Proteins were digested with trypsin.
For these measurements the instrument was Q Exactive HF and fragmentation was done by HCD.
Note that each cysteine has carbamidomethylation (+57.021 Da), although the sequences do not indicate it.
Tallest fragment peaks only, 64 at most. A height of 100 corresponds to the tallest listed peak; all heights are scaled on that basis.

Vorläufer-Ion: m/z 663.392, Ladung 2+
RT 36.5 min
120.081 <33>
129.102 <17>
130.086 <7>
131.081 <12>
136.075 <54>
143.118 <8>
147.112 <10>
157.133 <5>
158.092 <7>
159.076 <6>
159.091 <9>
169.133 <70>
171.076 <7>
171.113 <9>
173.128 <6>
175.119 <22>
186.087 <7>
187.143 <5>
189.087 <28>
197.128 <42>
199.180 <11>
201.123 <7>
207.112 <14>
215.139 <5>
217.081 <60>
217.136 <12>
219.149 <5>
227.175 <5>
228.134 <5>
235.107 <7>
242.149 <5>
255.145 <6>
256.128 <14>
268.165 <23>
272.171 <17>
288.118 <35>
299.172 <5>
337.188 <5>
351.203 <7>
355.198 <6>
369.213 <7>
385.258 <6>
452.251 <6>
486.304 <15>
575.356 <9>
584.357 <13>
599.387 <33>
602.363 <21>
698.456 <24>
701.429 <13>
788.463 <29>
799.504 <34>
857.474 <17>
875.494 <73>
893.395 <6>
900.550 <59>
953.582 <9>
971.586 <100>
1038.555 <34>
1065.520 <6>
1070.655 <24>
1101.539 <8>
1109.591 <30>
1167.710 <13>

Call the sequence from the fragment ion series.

The precursor is at m/z 663.392, its charge is 2+, and its neutral mass is 1324.769 Da.

y fragments, read from the C-terminus, starting with one water and one proton (19.018):
y1 175.119: +156.101 = R
y2 272.171: +97.052 = P
y3 385.258: +113.087 = L/I
y4 486.304: +101.046 = T
y5 599.387: +113.083 = L/I
y6 698.456: +99.069 = V
y7 799.504: +101.048 = T
y8 900.550: +101.046 = T
y9 971.586: +71.036 = A
y10 1070.655: +99.069 = V
y11 1167.710: +97.055 = P
Last y ion to whole peptide (MH+): 158.07 = a gap that could be A + S, or G + T

b series | from N-terminus | start H+ (1.007):
b2 159.076: +158.069 = a gap that could be A + S, or G + T
b3 256.128: +97.052 = P
b4 355.198: +99.070 = V

Partial sequence: <gap 158.069>PVATTVLTLPR. Each L may be isoleucine.

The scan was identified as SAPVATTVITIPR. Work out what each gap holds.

SA accounts for the 158.069 gap (calc. 158.069).
Peptide mass: 1324.771 Da (calculated).

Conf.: almost certain
Peak labels: y_9+ (971.586); y_8+ (900.550); y_7+ (799.504); y_5+ (599.387); y_10+ (1070.655); y_6+ (698.456); int. APV (268.165); y_1+ (175.119); y_2+ (272.171); y_4+ (486.304); b_3+ (256.128); y_11+ (1167.710); y_11++ (584.357); a_2+ (131.081); y_9-H2O+ (953.582); y_11-H2O++ (575.356); y_1-NH3+ (158.092); int. PVAT (369.213); b_4+ (355.198); y_2-NH3+ (255.145); b_2+ (159.076); y_3+ (385.258); a_3+ (228.134); b_4-H2O+ (337.188)